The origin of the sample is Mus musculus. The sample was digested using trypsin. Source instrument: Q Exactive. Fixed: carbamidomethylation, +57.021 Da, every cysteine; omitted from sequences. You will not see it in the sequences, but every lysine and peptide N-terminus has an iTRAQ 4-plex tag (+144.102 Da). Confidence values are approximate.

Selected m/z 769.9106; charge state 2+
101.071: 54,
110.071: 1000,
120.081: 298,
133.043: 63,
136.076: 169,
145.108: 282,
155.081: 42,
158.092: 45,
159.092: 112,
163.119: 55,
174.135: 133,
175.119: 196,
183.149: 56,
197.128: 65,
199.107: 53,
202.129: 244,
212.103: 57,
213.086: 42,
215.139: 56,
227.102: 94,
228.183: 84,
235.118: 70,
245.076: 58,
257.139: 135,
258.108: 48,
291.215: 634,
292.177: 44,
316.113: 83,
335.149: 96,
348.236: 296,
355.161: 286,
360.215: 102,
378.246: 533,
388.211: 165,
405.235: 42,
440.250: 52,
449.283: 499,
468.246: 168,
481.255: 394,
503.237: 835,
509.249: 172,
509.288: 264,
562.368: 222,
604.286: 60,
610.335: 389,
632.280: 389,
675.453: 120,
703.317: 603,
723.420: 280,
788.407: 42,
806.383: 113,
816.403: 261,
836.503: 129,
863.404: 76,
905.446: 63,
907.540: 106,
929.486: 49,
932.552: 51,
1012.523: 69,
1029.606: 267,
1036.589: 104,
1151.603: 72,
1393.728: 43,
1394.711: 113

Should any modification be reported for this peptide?
No modification to report.

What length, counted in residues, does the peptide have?
Its length is 11 residues.

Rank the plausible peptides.
GWDEALLTMSK, secure, 99%

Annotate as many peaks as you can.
{"145.108": "cleaved tag", "159.092": "imm(W)", "174.135": "a1+", "197.128": "internal-LT-H2O", "202.129": "b1+", "215.139": "internal-LT", "245.076": "internal-DE", "291.215": "y1+", "316.113": "internal-DEA", "360.215": "a2+", "378.246": "y2+", "388.211": "b2+", "503.237": "b3+", "509.288": "y3+", "604.286": "a4+", "610.335": "y4+", "632.280": "b4+", "703.317": "b5+", "723.420": "y5+", "788.407": "a6+", "816.403": "b6+", "836.503": "y6+", "907.540": "y7+", "929.486": "b7+", "1012.523": "b8-H2O+", "1036.589": "y8+", "1151.603": "y9+"}

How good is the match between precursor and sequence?
The error is +0.8 ppm, given a calculated m/z of 769.9100.

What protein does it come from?
Peptidyl-prolyl cis-trans isomerase FKBP3 (Fkbp3, Q62446), residues 174 to 184.

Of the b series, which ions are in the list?
b1, b2, b3, b4, b5, b6 and b7.

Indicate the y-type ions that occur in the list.
y1, y2, y3, y4, y5, y6, y7, y8 and y9.